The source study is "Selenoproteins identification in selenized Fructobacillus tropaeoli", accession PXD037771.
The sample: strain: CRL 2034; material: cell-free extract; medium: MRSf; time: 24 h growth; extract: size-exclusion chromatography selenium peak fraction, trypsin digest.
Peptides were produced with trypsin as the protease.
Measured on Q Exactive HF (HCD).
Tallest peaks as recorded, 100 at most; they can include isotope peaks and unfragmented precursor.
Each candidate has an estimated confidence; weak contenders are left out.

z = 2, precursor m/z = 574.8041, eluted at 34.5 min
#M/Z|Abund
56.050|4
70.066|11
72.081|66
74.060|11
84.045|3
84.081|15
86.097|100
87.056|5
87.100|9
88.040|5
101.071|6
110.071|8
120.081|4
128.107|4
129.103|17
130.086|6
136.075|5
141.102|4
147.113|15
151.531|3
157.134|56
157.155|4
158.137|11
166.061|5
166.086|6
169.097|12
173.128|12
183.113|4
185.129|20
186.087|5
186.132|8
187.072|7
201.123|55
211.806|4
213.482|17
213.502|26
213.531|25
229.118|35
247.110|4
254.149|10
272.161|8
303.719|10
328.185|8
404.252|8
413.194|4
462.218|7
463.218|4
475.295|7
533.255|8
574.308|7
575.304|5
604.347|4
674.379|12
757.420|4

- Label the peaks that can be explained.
  y1 at 147.11 | y4 at 404.25 | y5 at 475.30 | y7 at 674.38 | b2 at 229.12 | b3 at 328.19 | y1-H2O at 129.10 | y1-NH3 at 130.09 | y8-CH4SO at 757.42 | a1 at 88.04 | a2 at 201.12 | internal VM[Oxidation] at 247.11 | V immonium at 72.08 | T immonium at 74.06 | Q-NH3 immonium at 84.05 | K-NH3 immonium at 84.08 | L/I immonium at 86.10 | Q immonium at 101.07 | L/I immonium iso1 at 87.10

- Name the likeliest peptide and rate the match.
  DLVM[Oxidation]AQATGVK
Confidence: 99%

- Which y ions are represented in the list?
  y1, y4, y5 and y7.

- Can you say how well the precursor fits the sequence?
  Calc. m/z 574.8026, error +2.6 ppm.

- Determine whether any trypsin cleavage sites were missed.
  None present.

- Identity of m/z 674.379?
  m/z: 674.379 | Ion: y7 | Description: the last 7 residues (AQATGVK), charge 1+